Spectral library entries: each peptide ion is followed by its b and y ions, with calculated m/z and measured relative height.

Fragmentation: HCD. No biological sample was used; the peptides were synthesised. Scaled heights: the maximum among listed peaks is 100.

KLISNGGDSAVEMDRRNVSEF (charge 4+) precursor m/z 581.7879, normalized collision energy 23
166.086 = 28.39 "y1"
242.186 = 4.48 "b2"
307.187 = 10.25 "b6²⁺"
335.698 = 3.57 "b7²⁺"
355.270 = 14.09 "b3"
393.211 = 2.50 "b8²⁺"
436.727 = 9.08 "b9²⁺"
442.302 = 3.66 "b4"
454.241 = 6.71 "y7²⁺"
461.222 = 4.57 "y11³⁺"
511.754 = 2.70 "y8²⁺"
513.912 = 5.29 "y13³⁺"
556.345 = 5.14 "b5"
577.275 = 93.99 "y9²⁺"
577.293 = 93.99 "b16³⁺"
613.367 = 4.65 "b6"
641.796 = 43.04 "y10²⁺"
670.388 = 5.03 "b7"
677.341 = 7.56 "b19³⁺"
691.330 = 100.00 "y11²⁺"
720.355 = 27.08 "b20³⁺"
726.849 = 44.04 "y12²⁺"
770.365 = 56.69 "y13²⁺"
785.415 = 12.09 "b8"
827.878 = 32.08 "y14²⁺"
856.389 = 9.02 "y15²⁺"
872.447 = 7.17 "b9"
884.900 = 7.64 "y16²⁺"
943.484 = 4.78 "b10"

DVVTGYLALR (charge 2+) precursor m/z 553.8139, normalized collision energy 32
175.119 = 5.63 "y1"
215.103 = 53.96 "b2"
288.203 = 2.45 "y2"
314.171 = 9.11 "b3"
318.197 = 0.39 "y5²⁺"
359.240 = 6.95 "y3"
397.232 = 1.19 "y7²⁺"
415.219 = 3.60 "b4"
446.766 = 0.49 "y8²⁺"
472.240 = 0.64 "b5"
472.324 = 10.19 "y4"
635.388 = 10.79 "y5"
692.409 = 55.66 "y6"
793.457 = 100.00 "y7"
892.525 = 47.78 "y8"

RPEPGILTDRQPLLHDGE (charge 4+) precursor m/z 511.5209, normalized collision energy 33
148.060 = 8.94 "y1"
192.106 = 0.25 "b3²⁺"
205.082 = 1.74 "y2"
240.632 = 1.49 "b4²⁺"
254.161 = 21.66 "b2"
269.143 = 2.04 "b5²⁺"
320.109 = 2.20 "y3"
325.685 = 2.27 "b6²⁺"
382.227 = 0.67 "b7²⁺"
383.204 = 29.57 "b3"
390.698 = 2.74 "y7²⁺"
427.546 = 0.25 "y11³⁺"
432.751 = 1.02 "b8²⁺"
457.168 = 29.42 "y4"
465.241 = 0.57 "y12³⁺"
480.257 = 1.35 "b4"
532.778 = 6.79 "y9²⁺"
537.278 = 100.00 "b5"
554.293 = 1.41 "y15³⁺"
568.315 = 2.09 "b10²⁺"
570.252 = 9.85 "y5"
590.291 = 10.41 "y10²⁺"
597.307 = 0.61 "y16³⁺"
613.667 = 0.37 "b16³⁺"
640.815 = 41.02 "y11²⁺"
650.362 = 42.48 "b6"
680.870 = 0.52 "b12²⁺"
697.357 = 25.07 "y12²⁺"
737.412 = 0.42 "b13²⁺"
753.899 = 1.41 "y13²⁺"
763.446 = 2.18 "b7"
780.389 = 3.97 "y7"
782.410 = 2.16 "y14²⁺"
793.954 = 0.40 "b14²⁺"
1280.623 = 0.32 "y11"

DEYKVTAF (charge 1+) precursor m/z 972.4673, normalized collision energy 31
237.123 = 4.28 "y2"
245.077 = 71.09 "b2"
338.171 = 3.16 "y3"
408.140 = 40.09 "b3"
536.235 = 23.19 "b4"
565.334 = 16.69 "y5"
635.304 = 100.00 "b5"
728.398 = 5.13 "y6"
736.351 = 27.00 "b6"
807.388 = 15.48 "b7"